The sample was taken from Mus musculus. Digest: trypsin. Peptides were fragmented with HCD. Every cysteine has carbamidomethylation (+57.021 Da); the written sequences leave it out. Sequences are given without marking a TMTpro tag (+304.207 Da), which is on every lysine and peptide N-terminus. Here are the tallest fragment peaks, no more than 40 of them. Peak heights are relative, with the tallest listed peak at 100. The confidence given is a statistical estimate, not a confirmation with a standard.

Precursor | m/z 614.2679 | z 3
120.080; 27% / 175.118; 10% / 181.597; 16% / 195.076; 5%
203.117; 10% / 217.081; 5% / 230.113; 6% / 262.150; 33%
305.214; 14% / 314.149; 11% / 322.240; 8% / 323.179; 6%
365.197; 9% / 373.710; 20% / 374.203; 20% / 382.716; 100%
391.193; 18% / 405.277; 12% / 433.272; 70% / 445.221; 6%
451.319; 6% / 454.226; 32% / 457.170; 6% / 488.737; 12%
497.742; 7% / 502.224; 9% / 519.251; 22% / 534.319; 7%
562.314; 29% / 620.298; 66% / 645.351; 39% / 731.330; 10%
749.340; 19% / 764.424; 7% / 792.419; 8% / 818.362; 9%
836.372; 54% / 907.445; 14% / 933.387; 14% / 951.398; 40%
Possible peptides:
1. QET[Phospho]FDSETQESR (99%)
Mods: phosphorylation on T3
Elemental formula: C66[13C]7H115N18[15N]2O33P
Calculated monoisotopic mass: 1839.7849 Da
Error: -1.6 ppm
Explained intensity: 66%
Cleavages seen: 10 of 11
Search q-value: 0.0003
From protein: Voltage-dependent L-type calcium channel subunit beta-2 (Cacnb2, Q8CC27)
Position in protein: 547-558
Order not shown by the fragments: T3-F4
Ion assignments: y1 +R = 175.118, y2 +S = 262.150, y3 +E = 391.193, y4 +Q = 519.251, y5 +T = 620.298, y6 +E = 749.340, y7 +S = 836.372, y8 +D = 951.398, b1 +Q = 433.272, b2 +E = 562.314, y4-NH3 = 502.224, y6-H2O = 731.330, y7-H2O = 818.362, y8-H2O = 933.387, b3-H3PO4 = 645.351, b4-H3PO4 = 792.419, b5-H3PO4 = 907.445, a1 = 405.277, a2 = 534.319, internal SE = 217.081, internal TQ = 230.113, imm(F) = 120.080, cleaved tag = 305.214